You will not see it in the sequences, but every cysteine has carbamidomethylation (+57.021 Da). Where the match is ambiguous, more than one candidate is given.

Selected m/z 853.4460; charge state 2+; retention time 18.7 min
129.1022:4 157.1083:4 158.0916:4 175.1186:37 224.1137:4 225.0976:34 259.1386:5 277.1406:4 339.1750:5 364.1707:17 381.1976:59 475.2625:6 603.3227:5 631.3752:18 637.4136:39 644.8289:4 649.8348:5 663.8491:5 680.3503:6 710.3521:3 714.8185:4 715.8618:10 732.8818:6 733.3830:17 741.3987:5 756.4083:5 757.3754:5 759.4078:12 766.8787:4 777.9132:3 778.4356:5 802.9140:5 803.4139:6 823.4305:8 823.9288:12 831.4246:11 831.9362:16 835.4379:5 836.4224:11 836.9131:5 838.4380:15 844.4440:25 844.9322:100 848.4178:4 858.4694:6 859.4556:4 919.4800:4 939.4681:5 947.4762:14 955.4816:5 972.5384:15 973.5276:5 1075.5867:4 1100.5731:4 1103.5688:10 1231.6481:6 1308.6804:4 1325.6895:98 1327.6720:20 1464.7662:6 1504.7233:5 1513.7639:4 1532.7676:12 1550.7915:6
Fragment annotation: y1 +R (175.1186) | y5 (475.2625) | y6 +Q (603.3227) | y8 +GV (759.4078) | y9 +V (858.4694) | y11 +QN (1100.5731) | y13 +PQ (1325.6895) | y14++ +R (741.3987) | b2 +SH (225.0976) | b3 +R (381.1976) | b7 (848.4178) | b8 +V (947.4762) | b10 +GV (1103.5688) | b12++ +QG (644.8289) | b13++ +A (680.3503) | b14++ +A (715.8618) | y1-H2O (157.1083) | y1-NH3 (158.0916) | y2-NH3 (259.1386) | y10-NH3 (955.4816) | y13-NH3 (1308.6804) | y14-NH3 (1464.7662) | y14-NH3++ (732.8818) | b3-NH3 (364.1707) | b15-H2O (1513.7639) | b15-H2O++ (757.3754) | a8 (919.4800) | prec-H2O++ (844.4440) | prec-NH3++ (844.9322)
Proposed sequence: SHRPQQNVGVQGAATR
ID confidence: 99%
Modifications: none | Chemical formula: C69H116N28O23 | Calculated mass: 1704.8768 Da | Error: +0.4 ppm | From protein: Zinc finger protein 217 (ZNF217, O75362) | Location: 820-835 | Protein's organism: Homo sapiens

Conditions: The sample derives from Homo sapiens. Experimental condition: strain: K562; treatment: none (nuclear proteome); extract: nuclear extract, FASP digest; method: label-free, SAX fractionation; fraction: SAX pH 11. Digestion was done with trypsin. Ion dissociation was performed by HCD.